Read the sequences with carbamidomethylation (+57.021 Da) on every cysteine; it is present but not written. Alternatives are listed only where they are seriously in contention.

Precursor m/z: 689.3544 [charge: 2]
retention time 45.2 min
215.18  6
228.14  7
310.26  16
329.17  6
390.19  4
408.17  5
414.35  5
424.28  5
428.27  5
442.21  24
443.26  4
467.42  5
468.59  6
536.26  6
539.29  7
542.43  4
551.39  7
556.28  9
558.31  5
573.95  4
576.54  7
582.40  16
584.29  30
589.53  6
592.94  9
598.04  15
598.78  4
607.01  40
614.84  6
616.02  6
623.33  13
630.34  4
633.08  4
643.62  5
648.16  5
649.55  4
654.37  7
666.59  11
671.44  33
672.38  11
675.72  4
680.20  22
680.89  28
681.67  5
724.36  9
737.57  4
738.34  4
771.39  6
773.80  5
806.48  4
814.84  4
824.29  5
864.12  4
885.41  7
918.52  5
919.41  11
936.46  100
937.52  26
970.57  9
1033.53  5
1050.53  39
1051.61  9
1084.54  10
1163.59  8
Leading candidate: ITINPDTSKNQF - 99%
Molecular formula: C60H96N16O21
Calculated monoisotopic mass: 1376.6936 Da
Error: +0.5 ppm
Bonds covered: 10 of 11
From protein: Immunoglobulin heavy variable 6-1 (IGHV6-1, A0A0B4J1U7)
Protein positions: 91-102
Measured neutral mass: 1376.694 Da
Cleavage: one end was not made by the enzyme
Order not shown by the fragments: I1-T2
Peak identities:
215.18  6 b2
228.14  7 unassigned
310.26  16 b3-H2O
329.17  6 unassigned
390.19  4 y3-H2O
408.17  5 y3
414.35  5 a4
424.28  5 b4-H2O
428.27  5 unassigned
442.21  24 b4
443.26  4 b4+i
467.42  5 unassigned
468.59  6 unassigned
536.26  6 y4
539.29  7 b5
542.43  4 unassigned
551.39  7 unassigned
556.28  9 unassigned
558.31  5 unassigned
573.95  4 unassigned
576.54  7 unassigned
582.40  16 y10²⁺
584.29  30 unassigned
589.53  6 unassigned
592.94  9 unassigned
598.04  15 unassigned
598.78  4 unassigned
607.01  40 b11²⁺
614.84  6 unassigned
616.02  6 unassigned
623.33  13 y5
630.34  4 unassigned
633.08  4 unassigned
643.62  5 unassigned
648.16  5 unassigned
649.55  4 unassigned
654.37  7 b6
666.59  11 unassigned
671.44  33 unassigned
672.38  11 unassigned
675.72  4 unassigned
680.20  22 prec-H2O²⁺
680.89  28 unassigned
681.67  5 unassigned
724.36  9 y6
737.57  4 unassigned
738.34  4 unassigned
771.39  6 unassigned
773.80  5 unassigned
806.48  4 unassigned
814.84  4 unassigned
824.29  5 unassigned
864.12  4 unassigned
885.41  7 unassigned
918.52  5 y8-H2O
919.41  11 y8-NH3
936.46  100 y8
937.52  26 y8+i
970.57  9 b9
1033.53  5 y9-NH3
1050.53  39 y9
1051.61  9 y9+i
1084.54  10 b10
1163.59  8 y10

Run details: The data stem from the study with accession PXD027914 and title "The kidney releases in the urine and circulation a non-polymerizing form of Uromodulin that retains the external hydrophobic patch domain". The sample derives from Homo sapiens. Recorded for this sample: method: Orbitrap Fusion Lumos, chymotrypsin digest, CID. Enzymatic digestion was performed using chymotrypsin. Fragmentation was done with CID. Fragments were measured at unit resolution, so match them within 0.5 m/z.